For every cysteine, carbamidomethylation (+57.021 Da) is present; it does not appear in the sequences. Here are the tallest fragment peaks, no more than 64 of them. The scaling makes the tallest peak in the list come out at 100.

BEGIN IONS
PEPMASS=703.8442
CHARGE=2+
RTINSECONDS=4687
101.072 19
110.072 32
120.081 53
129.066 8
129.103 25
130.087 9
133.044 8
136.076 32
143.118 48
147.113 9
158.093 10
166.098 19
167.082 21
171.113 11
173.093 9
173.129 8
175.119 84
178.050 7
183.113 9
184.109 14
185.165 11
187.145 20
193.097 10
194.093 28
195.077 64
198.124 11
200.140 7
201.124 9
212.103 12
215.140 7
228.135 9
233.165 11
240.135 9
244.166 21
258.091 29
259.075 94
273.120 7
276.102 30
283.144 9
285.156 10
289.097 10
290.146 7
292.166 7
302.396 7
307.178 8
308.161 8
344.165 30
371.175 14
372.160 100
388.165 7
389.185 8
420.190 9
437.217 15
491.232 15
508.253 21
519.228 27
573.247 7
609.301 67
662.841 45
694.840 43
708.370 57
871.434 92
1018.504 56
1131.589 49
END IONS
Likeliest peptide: QM(ox)LFYVTAFDR - 99%
Mods: oxidation on M2; Calculated monoisotopic mass: 1405.6700 Da; Mass error: +2.7 ppm; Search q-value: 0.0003; Source protein: E3 ubiquitin-protein ligase TRIP12 (TRIP12, Q14669); Observed mass: 1405.674 Da; Residues whose order the peaks leave open: Q1-M2
Annotated peaks: y1 175.119, y2 290.146, y3 437.217, y4 508.253, y5 609.301, y6 708.370, y7 871.434, y8 1018.504, y9 1131.589, b2 276.102, b3 389.185, y1-NH3 158.093, y2-NH3 273.120, y3-NH3 420.190, y4-NH3 491.232, b2-CH4SO 212.103, b2-H2O 258.091, b2-NH3 259.075, b3-H2O 371.175, b3-NH3 372.160, b4-NH3 519.228, a1 101.072, precursor-H2O²⁺ 694.840, int TA 173.093, int VT-CO 173.129, int VT-H2O 183.113, int VT 201.124, imm(F) 120.081, imm(Y) 136.076

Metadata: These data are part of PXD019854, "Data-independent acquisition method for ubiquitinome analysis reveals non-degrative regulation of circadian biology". Sample from Homo sapiens. The study develops a data-independent acquisition workflow for antibody-enriched diGly (ubiquitin remnant) peptides and applies it to TNF signaling and the circadian ubiquitinome in human cell lines. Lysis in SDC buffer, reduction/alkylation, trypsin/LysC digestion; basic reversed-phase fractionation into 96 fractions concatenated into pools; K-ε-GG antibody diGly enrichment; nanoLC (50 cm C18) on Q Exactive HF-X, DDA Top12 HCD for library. Sample conditions: strain: U2OS; material: cells; treatment: MG132 (proteasome inhibitor); dose: 10 µM; time: 4 h; medium: DMEM with 10% fetal bovine serum; extract: diGly (K-ε-GG) antibody enrichment; fraction: pool P2. The proteins were cleaved with trypsin. Fragment ions were generated by HCD.